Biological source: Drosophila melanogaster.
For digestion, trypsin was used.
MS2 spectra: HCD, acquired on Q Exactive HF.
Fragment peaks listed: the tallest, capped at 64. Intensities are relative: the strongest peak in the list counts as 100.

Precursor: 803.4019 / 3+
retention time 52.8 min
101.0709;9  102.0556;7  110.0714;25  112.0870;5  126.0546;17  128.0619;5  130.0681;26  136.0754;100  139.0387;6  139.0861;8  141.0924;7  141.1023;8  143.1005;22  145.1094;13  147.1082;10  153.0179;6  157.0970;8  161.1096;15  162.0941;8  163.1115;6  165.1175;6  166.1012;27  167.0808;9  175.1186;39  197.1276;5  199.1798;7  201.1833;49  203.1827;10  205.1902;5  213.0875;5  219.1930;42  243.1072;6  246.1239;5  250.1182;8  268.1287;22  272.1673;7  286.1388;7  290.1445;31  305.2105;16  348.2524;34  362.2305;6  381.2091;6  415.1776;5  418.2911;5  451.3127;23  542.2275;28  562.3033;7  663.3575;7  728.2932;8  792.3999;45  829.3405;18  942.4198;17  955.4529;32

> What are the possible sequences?
(itraq8)-GAETEYPSTLILTADHDDR (confidence 99%)

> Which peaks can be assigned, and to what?
102.0556  immonium E
110.0714  immonium H
112.0870  immonium R-NH3
136.0754  immonium Y
175.1186  y1
268.1287  internal PST-H2O
286.1388  internal PST
290.1445  y2
305.2105  tag ion
362.2305  b1
415.1776  y7^2+
542.2275  y4
562.3033  b3
663.3575  b4
728.2932  y6
792.3999  b5
829.3405  y7
942.4198  y8
955.4529  b6

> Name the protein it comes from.
Prolyl endopeptidase (Dmel\CG5355, Q9VKW5), residues 670 to 688.

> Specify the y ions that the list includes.
y1, y2, y4, y6, y7 and y8.